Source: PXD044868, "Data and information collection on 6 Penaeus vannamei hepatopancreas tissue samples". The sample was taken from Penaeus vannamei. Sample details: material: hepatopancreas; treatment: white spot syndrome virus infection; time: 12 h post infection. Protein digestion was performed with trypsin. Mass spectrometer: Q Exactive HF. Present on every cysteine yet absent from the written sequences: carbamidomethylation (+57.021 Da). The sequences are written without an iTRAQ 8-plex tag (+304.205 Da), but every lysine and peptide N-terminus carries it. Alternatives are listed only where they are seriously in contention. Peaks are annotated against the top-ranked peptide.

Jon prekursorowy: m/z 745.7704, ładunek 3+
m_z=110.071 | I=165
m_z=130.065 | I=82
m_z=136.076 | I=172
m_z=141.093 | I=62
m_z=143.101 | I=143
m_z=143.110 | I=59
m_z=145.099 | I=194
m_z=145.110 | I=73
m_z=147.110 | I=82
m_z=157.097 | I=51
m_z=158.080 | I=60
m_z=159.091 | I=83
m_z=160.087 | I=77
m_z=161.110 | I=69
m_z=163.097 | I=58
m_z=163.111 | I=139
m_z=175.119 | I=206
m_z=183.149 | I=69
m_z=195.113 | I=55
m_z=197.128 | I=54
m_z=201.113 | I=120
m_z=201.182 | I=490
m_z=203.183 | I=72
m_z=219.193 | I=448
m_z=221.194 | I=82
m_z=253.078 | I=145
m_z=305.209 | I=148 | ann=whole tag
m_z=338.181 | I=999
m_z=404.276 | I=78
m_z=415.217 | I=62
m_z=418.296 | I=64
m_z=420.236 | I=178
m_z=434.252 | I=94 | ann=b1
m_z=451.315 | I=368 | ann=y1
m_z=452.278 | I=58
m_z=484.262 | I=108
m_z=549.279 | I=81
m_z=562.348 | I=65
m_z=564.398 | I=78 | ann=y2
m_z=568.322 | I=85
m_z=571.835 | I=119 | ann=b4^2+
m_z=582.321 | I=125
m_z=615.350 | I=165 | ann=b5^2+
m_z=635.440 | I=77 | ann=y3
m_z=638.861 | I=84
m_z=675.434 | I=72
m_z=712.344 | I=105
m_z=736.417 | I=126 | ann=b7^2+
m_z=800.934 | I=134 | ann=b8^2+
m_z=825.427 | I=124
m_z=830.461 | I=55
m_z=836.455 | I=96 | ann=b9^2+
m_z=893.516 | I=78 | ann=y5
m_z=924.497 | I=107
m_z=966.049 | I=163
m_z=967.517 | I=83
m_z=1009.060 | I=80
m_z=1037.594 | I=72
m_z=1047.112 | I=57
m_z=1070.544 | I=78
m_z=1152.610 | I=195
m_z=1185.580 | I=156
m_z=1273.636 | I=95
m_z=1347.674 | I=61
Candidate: EKFESIEEALK
Assignment confidence: confident
Elemental formula: C80[13C]21H167N22[15N]3O30
Error: -1.5 ppm
Share of listed intensity explained: 18%
Cleavages seen: 8 of 10
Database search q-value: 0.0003
Protein match: Putative serine beta-lactamase-like protein LACTB, mitochondrial (C7M84_020017, A0A423SD19)
Organism: Penaeus vannamei
Order taken from the database: K2-E4
Apparently also in the isolation window: DEYLVLDYR (2+, m/z 745.39): 175.119 y1, 338.181 y2, 549.279 b2, 712.344 b3, 825.427 b4, 924.497 b5, 1070.544 y8, 1152.610 b7